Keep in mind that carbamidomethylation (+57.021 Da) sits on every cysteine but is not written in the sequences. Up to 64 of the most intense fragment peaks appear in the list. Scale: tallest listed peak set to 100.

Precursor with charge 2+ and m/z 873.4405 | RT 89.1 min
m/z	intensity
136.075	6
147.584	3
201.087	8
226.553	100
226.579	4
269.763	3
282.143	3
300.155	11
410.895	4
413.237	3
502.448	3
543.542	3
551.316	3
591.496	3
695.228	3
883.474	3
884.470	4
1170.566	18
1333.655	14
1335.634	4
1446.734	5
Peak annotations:
883.474 → y7
1170.566 → y10 +GTE
1333.655 → y11 +Y
1446.734 → y12 +L
201.087 → b2 +EA
300.155 → b3 +V
413.237 → b4 +L
282.143 → b3-H2O
136.075 → imm(Y)
884.470 → y7 isotope
Candidate: EAVLYGTEYFEGIVR
Confidence in the match: very likely, 90%
Formula: C81H120N18O25
Precursor error: -0.4 ppm
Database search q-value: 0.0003
Neutral mass: 1744.866 Da
Order not shown by the fragments: E1-A2, G6-E8, Y9-R15

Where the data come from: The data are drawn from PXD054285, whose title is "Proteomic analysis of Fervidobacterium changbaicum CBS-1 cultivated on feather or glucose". Sample origin: Fervidobacterium changbaicum. Conditions of this sample: strain: CBS-1; genome: CP026721. The protein sample was treated with trypsin for digestion. Instrument | Orbitrap Exploris 480.